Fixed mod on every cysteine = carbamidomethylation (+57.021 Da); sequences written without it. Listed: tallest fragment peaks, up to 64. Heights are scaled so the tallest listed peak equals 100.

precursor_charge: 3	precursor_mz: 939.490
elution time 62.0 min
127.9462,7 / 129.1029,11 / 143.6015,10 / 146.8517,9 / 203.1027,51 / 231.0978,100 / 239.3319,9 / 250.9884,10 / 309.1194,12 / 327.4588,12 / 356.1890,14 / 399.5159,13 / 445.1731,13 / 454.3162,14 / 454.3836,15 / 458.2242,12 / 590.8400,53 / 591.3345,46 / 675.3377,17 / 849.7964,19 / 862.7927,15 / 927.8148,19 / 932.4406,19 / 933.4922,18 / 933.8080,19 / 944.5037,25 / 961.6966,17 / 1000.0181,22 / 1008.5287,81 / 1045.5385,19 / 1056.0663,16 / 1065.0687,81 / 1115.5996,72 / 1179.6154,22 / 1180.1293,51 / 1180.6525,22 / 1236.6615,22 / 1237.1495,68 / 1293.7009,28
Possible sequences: {"TELNQ(deam)TIQELEETLKLKEEEIER": "55%", "TELNQTIQELEETLKLKEEEIER via the M+1 peak": "25%", "TELN(deam)QTIQELEETLKLKEEEIER": "10%"}
Protein match: Homer protein homolog 1 (HOMER1, Q86YM7); Location: 247-269; Species: Homo sapiens; Neutral mass: 2815.448 Da
Fragment assignments under the best match: 675.3377 [y5]; 1045.5385 [y8]; 944.5037 [y15++]; 1008.5287 [y16++]; 1065.0687 [y17++]; 1115.5996 [y18++]; 1180.1293 [y19++]; 1237.1495 [y20++]; 1293.7009 [y21++]; 862.7927 [y21+++]; 231.0978 [b2]; 458.2242 [b4]; 1000.0181 [y16-NH3++]; 1056.0663 [y17-H2O++]; 203.1027 [a2]; 933.4922 [parent-H2O+++]; 933.8080 [parent-NH3+++]

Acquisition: The material is from Homo sapiens. Protein digestion was performed with trypsin. Fragmented using HCD.